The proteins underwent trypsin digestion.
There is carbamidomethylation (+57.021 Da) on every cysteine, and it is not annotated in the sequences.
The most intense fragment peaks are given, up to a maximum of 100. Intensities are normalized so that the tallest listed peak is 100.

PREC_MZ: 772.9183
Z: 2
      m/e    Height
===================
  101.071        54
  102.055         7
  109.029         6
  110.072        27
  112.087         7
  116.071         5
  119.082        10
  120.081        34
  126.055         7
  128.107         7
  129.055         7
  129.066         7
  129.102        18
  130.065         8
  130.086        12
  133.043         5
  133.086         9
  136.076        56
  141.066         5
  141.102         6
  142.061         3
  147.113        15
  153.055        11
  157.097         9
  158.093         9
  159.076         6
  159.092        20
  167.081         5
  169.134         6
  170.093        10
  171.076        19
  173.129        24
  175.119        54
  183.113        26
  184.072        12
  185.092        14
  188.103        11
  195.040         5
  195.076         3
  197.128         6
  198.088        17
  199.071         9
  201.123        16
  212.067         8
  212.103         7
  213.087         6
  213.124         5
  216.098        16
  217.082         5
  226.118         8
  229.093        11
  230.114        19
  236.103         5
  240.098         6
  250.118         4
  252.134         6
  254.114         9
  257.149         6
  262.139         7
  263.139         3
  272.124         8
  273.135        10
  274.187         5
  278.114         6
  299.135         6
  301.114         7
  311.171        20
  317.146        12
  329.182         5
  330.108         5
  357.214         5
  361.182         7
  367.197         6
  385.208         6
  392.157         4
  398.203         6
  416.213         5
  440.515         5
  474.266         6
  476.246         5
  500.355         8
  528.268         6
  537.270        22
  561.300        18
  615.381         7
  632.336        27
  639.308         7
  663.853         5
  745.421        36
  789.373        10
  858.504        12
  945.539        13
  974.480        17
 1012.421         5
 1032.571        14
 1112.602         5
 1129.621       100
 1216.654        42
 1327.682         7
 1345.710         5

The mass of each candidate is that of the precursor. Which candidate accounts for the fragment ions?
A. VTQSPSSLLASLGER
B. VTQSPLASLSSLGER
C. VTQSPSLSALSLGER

Choice A (VTQSPSSLLASLGER). Per candidate, the matched b and y ions number 14 for A, 10 for B and 12 for C.

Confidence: high
Assignments: 101.07: immonium Q, 102.06: immonium E, 112.09: immonium R-NH3, 158.09: y_1-NH3, 173.13: a_2, 175.12: y_1, 183.11: b_2-H2O, 201.12: b_2, 254.11: SPS-H2O internal, 272.12: SPS internal, 299.14: TQS-H2O internal, 311.17: b_3-H2O, 317.15: TQS internal, 329.18: b_3, 361.18: y_3, 385.21: PSSL internal, 398.20: b_4-H2O, 416.21: b_4, 474.27: y_4, 561.30: y_5, 632.34: y_6, 663.85: y_13-H2O 2+, 745.42: y_7, 858.50: y_8, 945.54: y_9, 1032.57: y_10, 1112.60: y_11-NH3, 1129.62: y_11, 1216.65: y_12, 1327.68: y_13-NH3